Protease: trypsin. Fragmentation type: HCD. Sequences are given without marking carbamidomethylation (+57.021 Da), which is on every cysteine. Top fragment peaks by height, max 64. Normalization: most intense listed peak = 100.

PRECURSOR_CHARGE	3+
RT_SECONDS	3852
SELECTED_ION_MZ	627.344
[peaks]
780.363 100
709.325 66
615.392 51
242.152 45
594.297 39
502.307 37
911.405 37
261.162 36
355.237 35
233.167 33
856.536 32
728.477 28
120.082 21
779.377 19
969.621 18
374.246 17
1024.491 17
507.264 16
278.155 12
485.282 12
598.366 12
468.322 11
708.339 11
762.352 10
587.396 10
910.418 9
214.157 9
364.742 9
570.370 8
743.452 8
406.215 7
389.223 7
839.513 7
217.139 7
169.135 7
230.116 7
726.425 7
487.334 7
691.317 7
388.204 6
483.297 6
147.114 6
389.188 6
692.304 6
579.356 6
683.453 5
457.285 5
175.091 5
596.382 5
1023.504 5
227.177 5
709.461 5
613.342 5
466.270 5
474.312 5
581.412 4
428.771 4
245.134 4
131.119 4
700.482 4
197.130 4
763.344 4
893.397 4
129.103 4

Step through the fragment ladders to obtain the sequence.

The precursor sits at m/z 627.344 with charge 3+, so the neutral mass is 1879.010 Da.

y ladder from the C-terminus, baseline water + proton = 19.018:
y1 147.114: +128.096 = K
y2 278.155: +131.041 = M
y3 406.215: +128.060 = Q
y4 507.264: +101.049 = T
y5 594.297: +87.033 = S
y6 709.325: +115.028 = perhaps D
y7 780.363: +71.038 = A
y8 911.405: +131.042 = M
y9 1024.491: +113.086 = L/I
Gap from the last y ion to MH+: 855.53 = a stretch that the mass alone does not identify

From a start of one proton (1.007), the b ions read from the N-terminal end:
b2 261.162: +260.155 = perhaps F + L/I (order unknown)
b3 374.246: +113.084 = L/I
b4 502.307: +128.061 = Q
b5 615.392: +113.085 = L/I
b6 728.477: +113.085 = L/I
b7 856.536: +128.059 = Q
b8 969.621: +113.085 = L/I

These singly charged ions give only part of the sequence: [260.155 Da]LQLLQLMA[115.028 Da]STQMK. Any L could be I.

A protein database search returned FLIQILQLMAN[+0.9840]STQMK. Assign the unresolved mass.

260.155 Da is FL, whose residues add up to 260.152.
115.028 Da is N[+0.9840], whose residues add up to 115.027.
Total: 1878.995 Da calculated, 1879.010 Da from the precursor.

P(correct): 99%
Fragment annotation: {"y7": 780.36, "y6": 709.33, "b5": 615.39, "internal IQ": 242.15, "y5": 594.30, "b4": 502.31, "y8": 911.41, "b2": 261.16, "internal LIQ": 355.24, "a2": 233.17, "b7": 856.54, "b6": 728.48, "immonium F": 120.08, "b8": 969.62, "b3": 374.25, "y9": 1024.49, "y4": 507.26, "y2": 278.16, "b4-NH3": 485.28, "b5-NH3": 598.37, "internal LIQI": 468.32, "y7-H2O": 762.35, "a5": 587.40, "internal IQ-CO": 214.16, "y3": 406.22, "b7-NH3": 839.51, "internal TQ": 230.12, "y6-H2O": 691.32, "y3-H2O": 388.20, "internal QILQ": 483.30, "y1": 147.11, "y3-NH3": 389.19, "y6-NH3": 692.30, "internal LI": 227.18, "a4": 474.31, "y4-H2O 2+": 245.13, "a6": 700.48, "y8-H2O": 893.40, "y1-H2O": 129.10}